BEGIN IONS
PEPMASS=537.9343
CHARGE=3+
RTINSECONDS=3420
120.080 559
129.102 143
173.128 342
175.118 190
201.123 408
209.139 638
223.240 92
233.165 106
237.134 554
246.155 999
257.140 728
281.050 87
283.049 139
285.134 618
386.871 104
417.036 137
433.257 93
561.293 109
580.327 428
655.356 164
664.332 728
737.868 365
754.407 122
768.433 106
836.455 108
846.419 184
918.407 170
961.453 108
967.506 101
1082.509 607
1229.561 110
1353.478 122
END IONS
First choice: HFPNREDLLEDAR [90%]
Mods: none | Molecular formula: C69H106N22O23 | Calculated mass: 1610.7801 Da | Share of listed intensity explained: 44% | Bond coverage: 4 of 12 | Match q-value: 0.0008 | Protein: Enoyl-[acyl-carrier-protein] reductase [NADPH] FabL (fabL, P71079) | Residues: 194-206 | Protein's organism: Bacillus subtilis | Order not fixed by the main ion series: P3-D11
Annotation: F immonium = 120.080; y(1) = 175.118; y(2) = 246.155; a(2) = 257.140; b(2) = 285.134; y(11)++ = 664.332; y(12)++ = 737.868

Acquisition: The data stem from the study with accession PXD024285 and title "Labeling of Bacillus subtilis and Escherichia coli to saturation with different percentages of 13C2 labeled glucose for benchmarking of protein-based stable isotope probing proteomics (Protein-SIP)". Species listed for the study: Escherichia coli and Bacillus subtilis subsp. subtilis 6051-HGW. Experimental condition: strain: ATCC 6051; material: cells; medium: Bacillus minimal medium with glucose; treatment: glucose-2-13C labeling; dose: 0% 13C2 glucose (natural abundance). Cleaved with trypsin. Spectra were recorded on Q Exactive Plus using HCD fragmentation.